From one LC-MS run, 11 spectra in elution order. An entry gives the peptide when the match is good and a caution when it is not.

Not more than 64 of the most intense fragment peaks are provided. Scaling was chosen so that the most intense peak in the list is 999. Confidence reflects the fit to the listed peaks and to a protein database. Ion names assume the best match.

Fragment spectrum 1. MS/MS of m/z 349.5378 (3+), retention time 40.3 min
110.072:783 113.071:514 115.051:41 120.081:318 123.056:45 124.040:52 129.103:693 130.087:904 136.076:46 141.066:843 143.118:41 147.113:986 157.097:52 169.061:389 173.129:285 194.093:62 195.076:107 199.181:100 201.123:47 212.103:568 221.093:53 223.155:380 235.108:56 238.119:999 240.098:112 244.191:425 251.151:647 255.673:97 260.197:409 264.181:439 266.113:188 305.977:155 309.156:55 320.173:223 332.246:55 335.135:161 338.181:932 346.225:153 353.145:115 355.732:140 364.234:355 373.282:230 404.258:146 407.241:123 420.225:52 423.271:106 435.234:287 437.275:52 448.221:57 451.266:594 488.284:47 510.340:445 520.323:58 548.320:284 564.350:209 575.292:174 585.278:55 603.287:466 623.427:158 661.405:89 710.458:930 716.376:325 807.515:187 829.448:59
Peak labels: 147.113 y1, 338.181 int. SLH, 710.458 y6, 130.087 y1-NH3, 141.066 a2, 110.072 H immonium, 129.103 y1-H2O, 251.151 int. LH, 451.266 int. SLHI, 212.103 a3, 510.340 y4, 260.197 y2, 169.061 b2, 223.155 int. LH-CO, 364.234 int. LHI, 435.234 int. PSLH, 173.129 int. SL-CO, 548.320 int. PSLHI, 373.282 y3, 320.173 int. SLH-H2O, 266.113 int. N[Ammonia-loss]AP, 807.515 y7, 623.427 y5, 404.258 y7^2+, 355.732 y6^2+, 353.145 int. N[Ammonia-loss]APS, 240.098 b3, 255.673 y4^2+, 661.405 int. PSLHII, 488.284 y9^2+, 201.123 int. SL
Likeliest peptide: AN[Ammonia-loss]APSLHIIK
Conf.: 0.75
Other possibilities: other, probability 0.25

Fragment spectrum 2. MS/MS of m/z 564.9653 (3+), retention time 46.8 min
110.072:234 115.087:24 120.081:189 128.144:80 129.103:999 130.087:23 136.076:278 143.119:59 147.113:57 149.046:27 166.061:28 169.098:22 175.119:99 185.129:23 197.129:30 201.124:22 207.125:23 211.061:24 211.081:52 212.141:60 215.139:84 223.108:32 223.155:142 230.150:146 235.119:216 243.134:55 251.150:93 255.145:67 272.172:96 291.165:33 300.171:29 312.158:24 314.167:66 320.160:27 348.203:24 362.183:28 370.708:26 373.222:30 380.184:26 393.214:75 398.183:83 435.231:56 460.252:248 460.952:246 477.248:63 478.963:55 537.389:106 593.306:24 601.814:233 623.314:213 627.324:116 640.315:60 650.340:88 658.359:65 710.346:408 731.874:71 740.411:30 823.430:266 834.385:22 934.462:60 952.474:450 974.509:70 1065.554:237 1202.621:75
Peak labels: 952.474 y8, 710.346 y6, 136.076 Y immonium, 823.430 y7, 460.252 y4, 1065.554 y9, 110.072 H immonium, 601.814 y10^2+, 235.119 int. PH, 623.314 y5, 230.150 b2, 223.155 int. HI-CO, 627.324 b5, 175.119 y1, 272.172 y2, 251.150 int. HI, 650.340 y11^2+, 215.139 int. IE-CO, 398.183 int. YPH, 393.214 b3, 1202.621 y10, 731.874 y12^2+, 255.145 y2-NH3, 314.167 b5^2+, 477.248 int. PHIE, 934.462 y8-H2O, 212.141 b2-H2O, 435.231 b7^2+, 243.134 int. IE, 373.222 y3, 740.411 b6, 370.708 b6^2+, 593.306 y10-NH3^2+, 348.203 int. PHI, 312.158 y5^2+, 207.125 int. PH-CO, 201.124 int. LS
Likeliest peptide: TKYPHIELSYSTPR with an M+1 precursor
Conf.: 0.99
Explained intensity: 65%
Bonds covered: 12 of 13
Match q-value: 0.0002
Species: Clostridioides difficile
Residues whose order the peaks leave open: T1-K2

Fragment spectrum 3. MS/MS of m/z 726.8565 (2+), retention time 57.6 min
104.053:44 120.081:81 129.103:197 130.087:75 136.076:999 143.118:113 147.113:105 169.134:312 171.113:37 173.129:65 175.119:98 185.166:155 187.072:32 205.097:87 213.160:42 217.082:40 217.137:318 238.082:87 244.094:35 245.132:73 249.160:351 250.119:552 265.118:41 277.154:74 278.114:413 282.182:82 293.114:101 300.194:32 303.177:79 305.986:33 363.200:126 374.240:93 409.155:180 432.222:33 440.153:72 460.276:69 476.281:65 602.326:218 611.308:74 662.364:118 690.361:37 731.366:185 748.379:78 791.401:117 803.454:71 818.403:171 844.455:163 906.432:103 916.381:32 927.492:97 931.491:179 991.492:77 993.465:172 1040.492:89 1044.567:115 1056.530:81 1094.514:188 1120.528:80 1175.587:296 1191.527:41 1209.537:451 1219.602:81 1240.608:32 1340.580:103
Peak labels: 136.076 Y immonium, 250.119 a2, 278.114 b2, 129.103 y1-H2O, 409.155 b3, 931.491 y8, 818.403 y7, 1044.567 y9, 147.113 y1, 374.240 y3, 130.087 y1-NH3, 104.053 M immonium
Likeliest peptide: [Carbamidomethyl]-GYMLITNNDNIK
Conf.: 0.35
Other possibilities: other, probability 0.65

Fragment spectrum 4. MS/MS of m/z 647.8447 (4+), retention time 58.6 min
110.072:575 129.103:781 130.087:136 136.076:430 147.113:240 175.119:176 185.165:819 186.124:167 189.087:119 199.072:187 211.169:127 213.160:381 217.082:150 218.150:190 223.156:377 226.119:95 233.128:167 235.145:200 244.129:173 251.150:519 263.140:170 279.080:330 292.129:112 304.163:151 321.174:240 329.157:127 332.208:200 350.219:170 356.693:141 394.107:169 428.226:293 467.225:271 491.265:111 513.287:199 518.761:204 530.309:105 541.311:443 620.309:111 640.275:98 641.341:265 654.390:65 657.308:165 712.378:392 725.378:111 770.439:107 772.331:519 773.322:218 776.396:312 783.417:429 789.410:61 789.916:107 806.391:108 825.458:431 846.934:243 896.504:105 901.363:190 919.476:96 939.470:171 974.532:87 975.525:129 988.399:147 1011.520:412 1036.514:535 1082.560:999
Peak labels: 185.165 int. LV-CO, 129.103 y1-H2O, 110.072 H immonium, 1036.514 y10, 251.150 b2, 825.458 b15^2+, 136.076 Y immonium, 783.417 b7, 1011.520 b9, 712.378 b6, 213.160 int. LV, 223.156 a2, 776.396 y8, 641.341 b5, 846.934 y16^2+, 321.174 b5^2+, 147.113 y1, 518.761 y10^2+, 235.145 int. VY-CO, 332.208 b3-H2O, 513.287 b4, 218.150 y2, 244.129 int. N[Deamidated]K, 939.470 y9, 350.219 b3, 263.140 int. VY, 186.124 int. GK, 356.693 b6^2+, 130.087 y1-NH3, 292.129 int. YQ, 725.378 y14^2+, 491.265 y5, 620.309 y6, 896.504 b8
Likeliest peptide: HLVYQAAIN[Deamidated]KDLGKPYGVEAAMAK
Conf.: 0.95
Explained intensity: 63%
Bonds covered: 16 of 23
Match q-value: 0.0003
Species: Clostridioides difficile
Residues whose order the peaks leave open: H1-L2, D11-K14, G17-V18, A20-M22

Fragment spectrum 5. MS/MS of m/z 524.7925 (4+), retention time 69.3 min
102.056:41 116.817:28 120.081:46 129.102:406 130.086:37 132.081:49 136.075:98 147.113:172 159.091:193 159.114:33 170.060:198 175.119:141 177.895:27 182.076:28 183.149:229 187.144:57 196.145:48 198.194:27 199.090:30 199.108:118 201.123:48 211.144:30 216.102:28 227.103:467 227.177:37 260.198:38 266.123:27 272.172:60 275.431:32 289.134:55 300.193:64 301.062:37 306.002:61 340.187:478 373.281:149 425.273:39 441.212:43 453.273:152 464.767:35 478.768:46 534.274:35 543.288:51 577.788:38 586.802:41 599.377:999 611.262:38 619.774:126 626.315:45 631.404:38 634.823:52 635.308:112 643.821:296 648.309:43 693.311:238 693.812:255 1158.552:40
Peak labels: 599.377 y5, 340.187 int. IPE, 129.102 y1-H2O, 643.821 b11^2+, 159.091 W immonium, 147.113 y1, 453.273 y8-H2O^2+, 373.281 y3, 635.308 b11-NH3^2+, 300.193 y5^2+, 187.144 y3^2+, 634.823 b11-H2O^2+, 543.288 b9^2+, 478.768 b8^2+, 102.056 E immonium, 586.802 b10^2+, 260.198 y2, 577.788 b10-H2O^2+, 130.086 y1-NH3, 534.274 b9-H2O^2+
Likeliest peptide: KWGEKEVVESNPIPELLK with an M+1 precursor
Conf.: 0.90
Explained intensity: 54%
Bonds covered: 8 of 17
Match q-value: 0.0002
Species: Clostridioides difficile
Residues whose order the peaks leave open: K1-V8, P12-I13, P14-E15

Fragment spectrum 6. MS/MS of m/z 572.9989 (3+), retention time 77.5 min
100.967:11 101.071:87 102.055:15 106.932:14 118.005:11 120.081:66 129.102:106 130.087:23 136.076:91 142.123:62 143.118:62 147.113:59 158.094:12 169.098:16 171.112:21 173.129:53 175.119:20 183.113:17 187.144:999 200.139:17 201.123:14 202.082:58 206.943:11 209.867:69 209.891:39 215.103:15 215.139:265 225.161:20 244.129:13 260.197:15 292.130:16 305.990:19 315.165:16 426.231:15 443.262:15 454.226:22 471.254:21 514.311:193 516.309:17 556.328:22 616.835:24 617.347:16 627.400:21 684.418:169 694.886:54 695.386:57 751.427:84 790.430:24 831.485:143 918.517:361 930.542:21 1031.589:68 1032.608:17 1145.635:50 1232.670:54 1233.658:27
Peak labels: 187.144 a2, 918.517 y8, 215.139 b2, 514.311 y4, 684.418 y6, 831.485 y7, 129.102 y1-H2O, 751.427 y14^2+, 1031.589 y9, 120.081 F immonium, 143.118 int. LG-CO, 147.113 y1, 202.082 int. SN, 695.386 y13^2+ 13C, 694.886 y13^2+, 1232.670 y11, 173.129 int. IS-CO, 1145.635 y10, 616.835 y11^2+, 130.087 y1-NH3, 627.400 y5, 171.112 int. LG, 183.113 int. IS-H2O, 516.309 y9^2+, 292.130 int. SFG, 315.165 int. SNI, 201.123 int. IS, 244.129 int. GVS
Likeliest peptide: TILGVSNISFGLPNRK with an M+1 precursor
Conf.: 0.99
Explained intensity: 81%
Bonds covered: 11 of 15
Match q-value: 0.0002
Species: Clostridioides difficile
Residues whose order the peaks leave open: T1-I2, G4-V5, P13-R15

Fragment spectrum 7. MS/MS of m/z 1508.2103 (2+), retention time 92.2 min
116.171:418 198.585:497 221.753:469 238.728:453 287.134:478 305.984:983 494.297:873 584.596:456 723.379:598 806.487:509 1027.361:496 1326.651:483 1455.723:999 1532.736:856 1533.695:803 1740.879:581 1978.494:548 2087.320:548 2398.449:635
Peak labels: 494.297 y4, 806.487 y8, 1326.651 y13, 287.134 b3
Likeliest peptide: TNASISGAEVGC[Carbamidomethyl]QGEVGAAC[Carbamidomethyl]SMAAAAVAYLK with an M+1 precursor
Conf.: 0.60
Other possibilities: other, probability 0.40

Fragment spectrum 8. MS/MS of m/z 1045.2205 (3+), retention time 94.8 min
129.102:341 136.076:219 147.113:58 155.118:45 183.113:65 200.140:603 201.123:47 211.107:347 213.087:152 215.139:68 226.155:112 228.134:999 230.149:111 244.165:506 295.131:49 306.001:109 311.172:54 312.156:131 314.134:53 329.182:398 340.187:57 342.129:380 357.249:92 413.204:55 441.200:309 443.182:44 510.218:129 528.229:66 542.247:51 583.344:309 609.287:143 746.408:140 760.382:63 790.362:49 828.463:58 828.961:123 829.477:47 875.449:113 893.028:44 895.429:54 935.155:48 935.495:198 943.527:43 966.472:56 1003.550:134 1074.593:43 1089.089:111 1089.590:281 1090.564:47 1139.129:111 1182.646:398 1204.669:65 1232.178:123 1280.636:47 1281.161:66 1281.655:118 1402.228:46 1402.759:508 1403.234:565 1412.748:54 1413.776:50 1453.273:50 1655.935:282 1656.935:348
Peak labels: 228.134 b2, 200.140 a2, 244.165 y2, 329.182 b3, 342.129 int. PDE, 1656.935 y14 13C, 211.107 b2-NH3, 129.102 y1-H2O, 441.200 int. PDEV, 583.344 y5, 1655.935 y14, 1089.590 y18^2+ 13C, 136.076 Y immonium, 935.495 y24^3+ 13C, 213.087 int. PD, 746.408 y6, 1003.550 y8, 312.156 b3-NH3, 828.961 y14^2+ 13C, 875.449 y7, 226.155 y2-H2O, 1089.089 y18^2+, 230.149 int. TK, 357.249 y3, 215.139 int. LT, 528.229 int. PDEVS, 183.113 int. SI-H2O, 147.113 y1, 828.463 y14^2+, 340.187 int. PEL, 311.172 b3-H2O, 314.134 int. TPD, 935.155 y24^3+, 201.123 int. SI, 1402.228 y24^2+
Likeliest peptide: NLTPDEVSVYETKPLLESIKEYPELPK with an M+2 precursor
Conf.: 0.90
Explained intensity: 70%
Bonds covered: 11 of 26
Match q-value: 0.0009
Species: Clostridioides difficile
Residues whose order the peaks leave open: N1-L2, P4-V9, Y10-K13, P14-I19, P23-E24

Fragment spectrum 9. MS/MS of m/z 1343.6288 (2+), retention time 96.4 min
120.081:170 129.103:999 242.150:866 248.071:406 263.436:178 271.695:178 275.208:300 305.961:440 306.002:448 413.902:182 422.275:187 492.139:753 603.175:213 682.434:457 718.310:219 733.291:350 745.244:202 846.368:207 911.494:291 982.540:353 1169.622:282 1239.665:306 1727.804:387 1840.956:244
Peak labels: 129.103 y1-H2O, 242.150 b2, 492.139 int. SC[Carbamidomethyl]ED, 682.434 y5, 248.071 int. SC[Carbamidomethyl], 982.540 y8, 733.291 b6, 1239.665 y10, 275.208 y2, 911.494 y7, 846.368 b7, 422.275 y3, 120.081 F immonium
Likeliest peptide: IQSC[Carbamidomethyl]EDLLDDEQAWANDFLFKK with an M+1 precursor
Conf.: 0.80
Other possibilities: IQSC[Carbamidomethyl]EDLLDDEQ[Deamidated]AWANDFLFKK, probability 0.10
The extra dalton could be deamidation or an isotope peak.
Species: Clostridioides difficile

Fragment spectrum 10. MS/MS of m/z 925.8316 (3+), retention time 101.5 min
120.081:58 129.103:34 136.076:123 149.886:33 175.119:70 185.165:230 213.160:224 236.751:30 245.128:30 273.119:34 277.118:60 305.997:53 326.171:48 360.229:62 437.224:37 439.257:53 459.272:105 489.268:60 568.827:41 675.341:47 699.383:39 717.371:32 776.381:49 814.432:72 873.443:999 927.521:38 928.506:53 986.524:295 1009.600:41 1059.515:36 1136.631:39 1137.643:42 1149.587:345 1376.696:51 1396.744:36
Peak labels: 873.443 y8, 1149.587 y10, 986.524 y9, 185.165 a2, 213.160 b2, 136.076 Y immonium, 459.272 y4, 814.432 b7, 175.119 y1, 360.229 b3, 277.118 int. FE, 489.268 b4, 120.081 F immonium, 439.257 int. PIDI, 1376.696 y12, 776.381 y7, 326.171 int. PID, 675.341 y6, 927.521 b8, 437.224 y8^2+, 273.119 int. TGN
Likeliest peptide: IVFEPIDIVTGNVNIYLPTSEGLNR with an M+2 precursor
Conf.: 0.98
Explained intensity: 85%
Bonds covered: 13 of 24
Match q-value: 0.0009
Species: Clostridioides difficile
Residues whose order the peaks leave open: I1-V2, P5-D7, V9-V13, N14-I15, S20-E21, G22-N24

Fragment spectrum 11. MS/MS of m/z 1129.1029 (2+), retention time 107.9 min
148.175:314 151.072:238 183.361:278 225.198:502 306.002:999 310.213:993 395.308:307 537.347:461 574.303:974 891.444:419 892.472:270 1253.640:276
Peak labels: 310.213 b3, 574.303 y5, 225.198 a2, 891.444 y8, 892.472 b8
Likeliest peptide: [Delta:H(2)C(2)]-ILGINPEELYVVSVMPC[Carbamidomethyl]VAK
Conf.: 0.40
Other possibilities: other, probability 0.60

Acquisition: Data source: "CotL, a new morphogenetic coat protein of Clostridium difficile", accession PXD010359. The specimen is from Clostridioides difficile 630. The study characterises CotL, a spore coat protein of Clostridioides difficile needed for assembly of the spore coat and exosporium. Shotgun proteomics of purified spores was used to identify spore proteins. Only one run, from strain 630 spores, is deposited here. Conditions of this sample: strain: 630; material: spores; extract: total spore proteins, urea 8 M. The digestion used trypsin. The peptide ions were fragmented by HCD; the mass spectrometer was Q Exactive HF.